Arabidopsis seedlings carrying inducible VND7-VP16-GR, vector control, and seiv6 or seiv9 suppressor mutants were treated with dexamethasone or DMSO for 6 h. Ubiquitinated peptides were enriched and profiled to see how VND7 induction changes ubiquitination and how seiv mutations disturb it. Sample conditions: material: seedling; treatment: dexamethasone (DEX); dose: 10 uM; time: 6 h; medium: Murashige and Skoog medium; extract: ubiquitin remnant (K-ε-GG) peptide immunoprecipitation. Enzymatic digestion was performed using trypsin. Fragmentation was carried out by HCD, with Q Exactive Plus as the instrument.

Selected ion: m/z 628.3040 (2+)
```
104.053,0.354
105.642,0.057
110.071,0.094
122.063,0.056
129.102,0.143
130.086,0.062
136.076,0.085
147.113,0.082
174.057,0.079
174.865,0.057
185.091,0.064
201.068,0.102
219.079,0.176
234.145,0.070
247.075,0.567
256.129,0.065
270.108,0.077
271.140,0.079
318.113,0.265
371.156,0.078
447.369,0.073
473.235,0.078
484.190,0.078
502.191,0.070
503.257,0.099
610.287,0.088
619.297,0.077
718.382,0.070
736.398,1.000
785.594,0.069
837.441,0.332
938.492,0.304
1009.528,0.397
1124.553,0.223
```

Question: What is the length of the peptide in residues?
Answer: It contains 10 residues.

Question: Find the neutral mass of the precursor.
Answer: Subtract 1.00728 from the m/z and multiply the result by 2: 1254.593 Da.

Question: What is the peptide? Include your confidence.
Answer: MDATTPK[GG]YSK
How sure: firm, 99%

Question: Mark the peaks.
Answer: Imm-M at 104.05, y1-H2O+ at 129.10, y1-NH3+ at 130.09, Imm-Y at 136.08, y1+ at 147.11, a2+ at 219.08, y2+ at 234.15, b2+ at 247.08, b3+ at 318.11, b5-H2O+ at 502.19, precursor-H2O++ at 619.30, y5-H2O+ at 718.38, y5+ at 736.40, y6+ at 837.44, y7+ at 938.49, y8+ at 1009.53, y9+ at 1124.55

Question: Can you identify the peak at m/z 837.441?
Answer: Peak at m/z 837.441, assigned y6+: the last 6 residues (TPKYSK), charge 1+.

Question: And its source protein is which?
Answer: Elongation factor 1-alpha 1 (A1, P0DH99), residues 155 to 164; number of other genes with the same peptide: 2.

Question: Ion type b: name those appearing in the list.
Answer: b2 and b3.

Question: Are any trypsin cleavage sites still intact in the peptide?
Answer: No missed cleavages.